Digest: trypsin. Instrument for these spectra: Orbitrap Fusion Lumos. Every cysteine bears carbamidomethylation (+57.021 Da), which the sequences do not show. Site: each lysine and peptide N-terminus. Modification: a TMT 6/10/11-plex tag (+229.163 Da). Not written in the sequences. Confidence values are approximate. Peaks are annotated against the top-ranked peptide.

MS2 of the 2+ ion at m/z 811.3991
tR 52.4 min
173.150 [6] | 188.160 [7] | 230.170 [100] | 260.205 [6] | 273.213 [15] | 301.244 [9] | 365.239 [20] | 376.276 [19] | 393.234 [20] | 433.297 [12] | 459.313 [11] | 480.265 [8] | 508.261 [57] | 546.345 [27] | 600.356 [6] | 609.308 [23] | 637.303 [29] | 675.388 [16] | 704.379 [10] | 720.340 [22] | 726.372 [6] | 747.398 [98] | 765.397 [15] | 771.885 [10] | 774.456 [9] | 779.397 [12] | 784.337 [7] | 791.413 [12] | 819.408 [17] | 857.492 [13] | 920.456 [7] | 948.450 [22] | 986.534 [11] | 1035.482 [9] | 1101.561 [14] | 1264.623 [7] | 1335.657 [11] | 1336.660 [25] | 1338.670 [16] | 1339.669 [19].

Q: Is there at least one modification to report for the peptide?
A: Yes, list oxidation on M4 and oxidation on M8.

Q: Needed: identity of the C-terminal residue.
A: Lysine, K.

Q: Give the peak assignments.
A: 230.170: cleaved tag, 365.239: a1, 376.276: y1, 393.234: b1, 459.313: y2-CH4SO, 480.265: a2, 508.261: b2, 546.345: y3-CH4SO, 609.308: a3, 637.303: b3, 675.388: y4-CH4SO, 720.340: b4-CH4SO, 774.456: y5-CH4SO, 779.397: precursor-CH4SO++, 784.337: b4, 819.408: b5-CH4SO, 948.450: b6-CH4SO, 1035.482: b7-CH4SO

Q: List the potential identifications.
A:
* YDEM(+15.99)VESM(+15.99)K (prob. 99%)